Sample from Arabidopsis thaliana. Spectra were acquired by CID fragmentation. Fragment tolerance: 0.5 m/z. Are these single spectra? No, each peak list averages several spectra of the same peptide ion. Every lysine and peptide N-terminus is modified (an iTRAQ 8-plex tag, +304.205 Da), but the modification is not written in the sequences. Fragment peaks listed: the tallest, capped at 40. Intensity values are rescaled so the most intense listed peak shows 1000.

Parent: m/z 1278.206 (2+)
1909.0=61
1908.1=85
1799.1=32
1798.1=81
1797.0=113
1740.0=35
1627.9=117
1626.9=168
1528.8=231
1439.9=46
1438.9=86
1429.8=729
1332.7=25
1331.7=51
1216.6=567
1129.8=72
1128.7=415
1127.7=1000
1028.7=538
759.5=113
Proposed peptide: AVGVQGLVVPDVPLEETEMLR
Reliability: 90%
Lower-ranked matches: none
Formula: C106[13C]7H191N28[15N]O35S
Theoretical neutral mass: 2554.3983 Da
Bonds covered: 8 of 20
Protein: Tryptophan synthase alpha chain, chloroplastic (TSA1, Q42529)
Protein positions: 166-186
Species: Arabidopsis thaliana
Residues whose order the peaks leave open: A1-Q5, P13-R21
Peak labels:
y10+: 1216.6
y11+: 1331.7
y14+: 1626.9
y15+: 1740.0
y16+: 1797.0
b5+: 759.5
b8+: 1028.7
b9+: 1127.7
b12+: 1438.9
y17-NH3+: 1908.1
b9+ isotope: 1128.7
y11+ isotope: 1332.7
b12+ isotope: 1439.9
y14+ isotope: 1627.9
y16+ isotope: 1798.1
y17-NH3+ isotope: 1909.0